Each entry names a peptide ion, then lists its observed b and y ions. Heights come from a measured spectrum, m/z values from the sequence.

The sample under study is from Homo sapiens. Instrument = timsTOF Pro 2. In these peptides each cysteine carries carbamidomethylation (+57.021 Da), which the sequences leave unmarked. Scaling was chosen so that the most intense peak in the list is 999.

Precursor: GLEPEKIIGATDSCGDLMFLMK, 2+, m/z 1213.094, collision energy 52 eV
<peaks>
1) 526.251 / 651 b5+
2) 767.430 / 511 b7+
3) 782.430 / 999 y6+
4) 880.514 / 407 b8+
5) 937.535 / 337 b9+
6) 1008.572 / 999 b10+
7) 1201.541 / 465 y10+
</peaks>

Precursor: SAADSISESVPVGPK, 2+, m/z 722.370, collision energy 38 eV
<peaks>
1) 230.114 / 275 b3+
2) 301.187 / 308 y3+
3) 345.140 / 344 b4+
4) 432.173 / 239 b5+
5) 497.308 / 655 y5+
6) 545.257 / 282 b6+
7) 596.377 / 214 y6+
8) 632.289 / 264 b7+
9) 683.409 / 423 y7+
10) 761.331 / 311 b8+
11) 812.451 / 999 y8+
12) 848.363 / 148 b9+
13) 899.483 / 854 y9+
14) 1012.567 / 402 y10+
15) 1044.484 / 228 b11+
16) 1099.599 / 253 y11+
17) 1214.626 / 232 y12+
18) 1285.663 / 105 y13+
</peaks>

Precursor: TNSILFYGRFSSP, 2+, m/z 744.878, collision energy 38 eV
<peaks>
1) 216.098 / 102 b2+
2) 416.214 / 999 b4+
3) 529.298 / 942 b5+
4) 650.326 / 818 y6+
5) 896.451 / 851 b8+
6) 960.457 / 636 y8+
7) 1073.542 / 556 y9+
8) 1273.658 / 818 y11+
9) 1387.700 / 590 y12+
</peaks>

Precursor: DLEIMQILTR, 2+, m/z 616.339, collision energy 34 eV
<peaks>
1) 229.118 / 275 b2+
2) 276.167 / 133 y2+
3) 358.161 / 180 b3+
4) 389.251 / 152 y3+
5) 471.245 / 198 b4+
6) 502.335 / 347 y4+
7) 602.285 / 71 b5+
8) 630.393 / 445 y5+
9) 730.344 / 30 b6+
10) 761.434 / 999 y6+
11) 843.428 / 109 b7+
12) 874.518 / 407 y7+
13) 1003.560 / 180 y8+
</peaks>

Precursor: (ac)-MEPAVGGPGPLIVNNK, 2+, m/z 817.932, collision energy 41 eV
<peaks>
1) 375.199 / 165 y3+
2) 400.154 / 426 b3+
3) 471.191 / 391 b4+
4) 474.267 / 565 y4+
5) 570.259 / 912 b5+
6) 627.281 / 209 b6+
7) 684.302 / 799 b7+
8) 781.355 / 695 b8+
9) 797.488 / 817 y7+
10) 854.509 / 504 y8+
11) 935.429 / 87 b10+
12) 951.562 / 356 y9+
13) 1008.584 / 530 y10+
14) 1048.513 / 634 b11+
15) 1065.605 / 999 y11+
16) 1161.597 / 434 b12+
17) 1164.674 / 295 y12+
18) 1332.763 / 573 y14+
</peaks>

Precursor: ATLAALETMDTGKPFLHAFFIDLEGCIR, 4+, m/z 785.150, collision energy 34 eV
<peaks>
1) 286.176 / 541 b3+
2) 428.250 / 467 b5+
3) 505.255 / 924 y4+
4) 541.334 / 999 b6+
5) 634.298 / 588 y5+
6) 635.318 / 448 y10++
7) 652.332 / 84 b13++
8) 747.382 / 439 y6+
9) 795.909 / 93 y13++
10) 862.409 / 775 y7+
11) 917.969 / 551 y15++
12) 975.493 / 327 y8+
13) 1061.051 / 504 y18++
14) 1118.565 / 738 y19++
15) 1122.561 / 327 y9+
16) 1184.085 / 840 y20++
17) 1269.630 / 812 y10+
18) 1340.667 / 738 y11+
</peaks>

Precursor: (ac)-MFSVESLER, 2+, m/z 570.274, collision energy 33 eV
<peaks>
1) 321.127 / 144 b2+
2) 408.159 / 98 b3+
3) 417.246 / 382 y3+
4) 504.278 / 169 y4+
5) 633.320 / 999 y5+
6) 636.270 / 247 b5+
7) 723.302 / 91 b6+
8) 732.389 / 487 y6+
9) 819.421 / 423 y7+
10) 966.489 / 197 y8+
</peaks>

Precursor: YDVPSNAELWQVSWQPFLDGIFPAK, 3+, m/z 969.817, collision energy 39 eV
<peaks>
1) 315.203 / 999 y3+
2) 552.808 / 999 y10++
3) 676.294 / 596 b6+
4) 747.331 / 442 b7+
5) 747.404 / 711 y7+
6) 959.996 / 538 y16++
7) 1104.609 / 403 y10+
8) 1232.667 / 96 y11+
9) 1265.642 / 471 y22++
10) 1402.664 / 624 b12+
</peaks>

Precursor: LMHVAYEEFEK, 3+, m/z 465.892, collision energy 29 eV
<peaks>
1) 138.581 / 34 y2++
2) 276.155 / 374 y2+
3) 358.183 / 389 b6++
4) 382.191 / 999 b3+
5) 423.224 / 469 y3+
6) 481.259 / 549 b4+
7) 552.266 / 263 y4+
8) 552.296 / 355 b5+
9) 576.272 / 381 y9++
10) 641.792 / 446 y10++
11) 681.309 / 301 y5+
12) 715.360 / 198 b6+
13) 844.372 / 427 y6+
14) 844.402 / 225 b7+
15) 915.409 / 313 y7+
16) 973.445 / 76 b8+
17) 1014.478 / 122 y8+
</peaks>

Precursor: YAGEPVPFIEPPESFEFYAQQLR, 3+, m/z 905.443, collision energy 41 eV
<peaks>
1) 288.203 / 47 y2+
2) 292.129 / 486 b3+
3) 416.262 / 492 y3+
4) 421.172 / 408 b4+
5) 518.225 / 403 b5+
6) 527.769 / 303 y8++
7) 544.320 / 811 y4+
8) 615.357 / 481 y5+
9) 617.293 / 528 b6+
10) 709.341 / 366 y11++
11) 714.346 / 502 b7+
12) 757.867 / 361 y12++
13) 778.421 / 460 y6+
14) 806.394 / 999 y13++
15) 861.414 / 335 b8+
16) 870.915 / 445 y14++
17) 925.489 / 293 y7+
18) 974.498 / 241 b9+
19) 1049.518 / 811 y17++
20) 1054.532 / 413 y8+
21) 1103.541 / 544 b10+
22) 1147.578 / 319 y19++
23) 1201.600 / 199 y9+
24) 1417.675 / 241 y11+
25) 1426.689 / 288 b13+
26) 1513.721 / 136 b14+
27) 1514.727 / 152 y12+
</peaks>

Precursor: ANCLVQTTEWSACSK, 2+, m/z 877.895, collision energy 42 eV
<peaks>
1) 346.118 / 750 b3+
2) 394.175 / 271 y3+
3) 459.202 / 338 b4+
4) 465.213 / 280 y4+
5) 552.245 / 999 y5+
6) 558.270 / 218 b5+
7) 686.329 / 515 b6+
8) 738.324 / 422 y6+
9) 787.377 / 218 b7+
10) 867.367 / 546 y7+
11) 888.424 / 235 b8+
12) 968.414 / 422 y8+
13) 1017.467 / 293 b9+
14) 1069.462 / 382 y9+
15) 1197.521 / 431 y10+
16) 1296.589 / 209 y11+
17) 1409.673 / 289 y12+
18) 1569.704 / 289 y13+
</peaks>

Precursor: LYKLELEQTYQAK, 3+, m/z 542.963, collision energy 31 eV
<peaks>
1) 218.150 / 305 y2+
2) 277.155 / 258 b2+
3) 346.208 / 300 y3+
4) 380.734 / 478 b6++
5) 405.250 / 586 b3+
6) 434.214 / 206 y7++
7) 509.272 / 352 y4+
8) 509.284 / 310 b8++
9) 518.334 / 127 b4+
10) 610.320 / 999 y5+
11) 611.819 / 202 y10++
12) 647.376 / 694 b5+
13) 675.867 / 474 y11++
14) 738.378 / 971 y6+
15) 740.888 / 525 b12++
16) 757.398 / 352 y12++
17) 760.460 / 755 b6+
18) 867.421 / 277 y7+
19) 889.503 / 108 b7+
20) 980.505 / 483 y8+
21) 1017.562 / 239 b8+
22) 1109.547 / 216 y9+
23) 1222.631 / 230 y10+
</peaks>

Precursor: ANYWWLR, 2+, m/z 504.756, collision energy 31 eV
<peaks>
1) 288.203 / 164 y2+
2) 349.151 / 94 b3+
3) 474.282 / 999 y3+
4) 535.230 / 280 b4+
5) 660.362 / 583 y4+
6) 823.425 / 600 y5+
7) 834.393 / 60 b6+
8) 937.468 / 130 y6+
</peaks>